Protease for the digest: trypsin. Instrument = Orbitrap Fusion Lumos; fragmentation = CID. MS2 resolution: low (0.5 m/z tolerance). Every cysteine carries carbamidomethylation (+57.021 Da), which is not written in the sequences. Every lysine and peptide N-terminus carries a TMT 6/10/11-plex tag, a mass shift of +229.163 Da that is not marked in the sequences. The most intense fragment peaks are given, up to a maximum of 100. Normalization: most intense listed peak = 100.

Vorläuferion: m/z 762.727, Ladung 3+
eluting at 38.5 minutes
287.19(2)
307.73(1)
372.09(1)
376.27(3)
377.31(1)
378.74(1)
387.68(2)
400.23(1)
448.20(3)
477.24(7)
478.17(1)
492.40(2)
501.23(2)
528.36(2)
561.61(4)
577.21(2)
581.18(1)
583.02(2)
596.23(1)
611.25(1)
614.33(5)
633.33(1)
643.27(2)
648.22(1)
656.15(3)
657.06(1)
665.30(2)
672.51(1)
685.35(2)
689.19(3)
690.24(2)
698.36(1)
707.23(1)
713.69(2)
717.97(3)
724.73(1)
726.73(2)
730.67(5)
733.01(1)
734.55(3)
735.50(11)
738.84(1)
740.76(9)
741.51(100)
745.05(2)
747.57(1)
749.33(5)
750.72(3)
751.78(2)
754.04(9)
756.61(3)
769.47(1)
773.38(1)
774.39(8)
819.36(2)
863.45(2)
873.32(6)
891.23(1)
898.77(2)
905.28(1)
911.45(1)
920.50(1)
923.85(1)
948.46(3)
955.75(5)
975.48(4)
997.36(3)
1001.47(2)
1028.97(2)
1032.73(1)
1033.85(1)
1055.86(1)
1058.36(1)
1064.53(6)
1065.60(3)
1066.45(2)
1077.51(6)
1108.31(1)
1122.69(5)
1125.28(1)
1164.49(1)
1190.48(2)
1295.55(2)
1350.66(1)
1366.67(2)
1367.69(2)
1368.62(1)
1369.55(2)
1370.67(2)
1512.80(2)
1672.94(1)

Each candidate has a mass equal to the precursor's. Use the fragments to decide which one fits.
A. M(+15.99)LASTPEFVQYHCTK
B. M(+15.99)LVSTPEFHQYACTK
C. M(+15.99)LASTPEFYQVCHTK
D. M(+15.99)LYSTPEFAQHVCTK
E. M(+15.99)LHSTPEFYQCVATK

C (M(+15.99)LASTPEFYQVCHTK).

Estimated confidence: near certain
Assignments: 376.27 [y1], 477.24 [y2], 478.17 [y2 13C], 583.02 [y7^2], 614.33 [y3], 643.27 [b9^2], 749.33 [b5], 774.39 [y4], 873.32 [y5], 975.48 [b7], 1122.69 [b8]